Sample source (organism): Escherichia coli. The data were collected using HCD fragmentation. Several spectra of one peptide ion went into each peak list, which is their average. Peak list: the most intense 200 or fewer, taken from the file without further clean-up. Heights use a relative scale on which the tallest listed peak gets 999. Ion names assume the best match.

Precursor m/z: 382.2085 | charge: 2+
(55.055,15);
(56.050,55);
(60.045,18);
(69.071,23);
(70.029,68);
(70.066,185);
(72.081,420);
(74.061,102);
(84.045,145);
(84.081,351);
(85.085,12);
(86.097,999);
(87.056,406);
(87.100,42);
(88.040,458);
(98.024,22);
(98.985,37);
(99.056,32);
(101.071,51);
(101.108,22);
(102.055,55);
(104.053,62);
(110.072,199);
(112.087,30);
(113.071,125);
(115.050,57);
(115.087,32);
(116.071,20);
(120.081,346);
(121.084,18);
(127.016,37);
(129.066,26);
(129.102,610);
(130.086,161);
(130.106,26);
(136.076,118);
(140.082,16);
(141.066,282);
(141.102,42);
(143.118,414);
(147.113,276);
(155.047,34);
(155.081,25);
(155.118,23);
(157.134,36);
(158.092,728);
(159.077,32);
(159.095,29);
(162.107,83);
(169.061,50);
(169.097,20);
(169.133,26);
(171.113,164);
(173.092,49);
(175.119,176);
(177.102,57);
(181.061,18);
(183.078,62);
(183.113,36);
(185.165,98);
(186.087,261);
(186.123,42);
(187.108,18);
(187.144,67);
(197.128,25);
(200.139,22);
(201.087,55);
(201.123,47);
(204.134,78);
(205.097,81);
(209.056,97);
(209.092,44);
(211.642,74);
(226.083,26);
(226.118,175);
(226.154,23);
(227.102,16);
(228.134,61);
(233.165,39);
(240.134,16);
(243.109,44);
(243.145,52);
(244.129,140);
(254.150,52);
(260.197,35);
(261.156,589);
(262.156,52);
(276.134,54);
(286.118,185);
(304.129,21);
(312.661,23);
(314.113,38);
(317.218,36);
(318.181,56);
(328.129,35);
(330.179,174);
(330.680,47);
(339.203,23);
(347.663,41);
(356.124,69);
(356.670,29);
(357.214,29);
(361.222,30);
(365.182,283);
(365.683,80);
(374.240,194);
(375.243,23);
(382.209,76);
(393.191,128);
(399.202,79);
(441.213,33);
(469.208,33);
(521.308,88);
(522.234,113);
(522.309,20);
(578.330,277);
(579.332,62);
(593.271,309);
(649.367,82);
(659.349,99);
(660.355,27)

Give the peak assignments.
[(147.113, "y1 +K"), (261.156, "y2 +N"), (374.240, "y3 +I"), (521.308, "y4 +F"), (578.330, "y5 +G"), (649.367, "y6 +A"), (186.087, "b2 +NA"), (243.109, "b3 +G"), (129.102, "y1-H2O"), (130.086, "y1-NH3"), (243.145, "y2-H2O"), (244.129, "y2-NH3"), (357.214, "y3-NH3"), (169.061, "b2-NH3"), (226.083, "b3-NH3"), (87.056, "a1"), (158.092, "a2"), (382.209, "parent++"), (276.134, "int. AGF"), (318.181, "int. GFI"), (84.081, "imm K-NH3"), (86.097, "imm L/I"), (101.108, "imm K"), (120.081, "imm F"), (85.085, "imm K-NH3 isotope"), (87.100, "imm L/I isotope"), (121.084, "imm F isotope"), (130.106, "y1-H2O isotope"), (159.095, "a2 isotope"), (262.156, "y2 isotope"), (375.243, "y3 isotope"), (522.309, "y4 isotope"), (579.332, "y5 isotope")]

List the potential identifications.
NAGFINK
Match confidence: 0.99